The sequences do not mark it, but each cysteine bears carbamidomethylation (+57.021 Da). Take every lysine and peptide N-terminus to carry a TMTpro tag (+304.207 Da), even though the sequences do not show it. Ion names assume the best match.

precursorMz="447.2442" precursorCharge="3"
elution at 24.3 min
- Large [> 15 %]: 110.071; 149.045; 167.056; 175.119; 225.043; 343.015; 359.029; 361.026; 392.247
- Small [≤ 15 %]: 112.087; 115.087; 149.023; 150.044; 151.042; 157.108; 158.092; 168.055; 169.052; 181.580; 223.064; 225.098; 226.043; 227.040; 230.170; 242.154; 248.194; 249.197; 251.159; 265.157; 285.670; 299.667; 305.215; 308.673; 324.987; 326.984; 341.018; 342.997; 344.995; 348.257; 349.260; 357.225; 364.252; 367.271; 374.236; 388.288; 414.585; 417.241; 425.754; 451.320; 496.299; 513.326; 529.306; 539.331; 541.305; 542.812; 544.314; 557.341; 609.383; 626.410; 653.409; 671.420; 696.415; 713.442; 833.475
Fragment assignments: 175.12 = y1, 392.25 = b1, 529.31 = b2, 265.16 = b2^2, 308.67 = b3^2, 157.11 = y1-H2O, 158.09 = y1-NH3, 513.33 = y4-H3PO4, 626.41 = y5-H3PO4, 713.44 = y6-H3PO4, 357.23 = y6-H3PO4^2, 425.75 = y7-H3PO4^2, 299.67 = b3-H2O^2, 364.25 = a1, 414.59 = prec-H3PO4^3, 110.07 = immonium H, 112.09 = immonium R-NH3, 305.22 = intact tag
Peptide: SHSLS[Phospho]IRR (confidence 0.80); alternatively SHS[Phospho]LSIRR (confidence 0.20)
Protein match: WD repeat-containing protein 37 (WDR37, Q9Y2I8)
Protein positions: 20-27
Neutral mass: 1338.711 Da

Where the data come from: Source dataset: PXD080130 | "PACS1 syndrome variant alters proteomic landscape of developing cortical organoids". Species: Homo sapiens. Sample conditions: material: cortical organoids. enzyme=trypsin. Data were collected with HCD fragmentation on Orbitrap Fusion Lumos.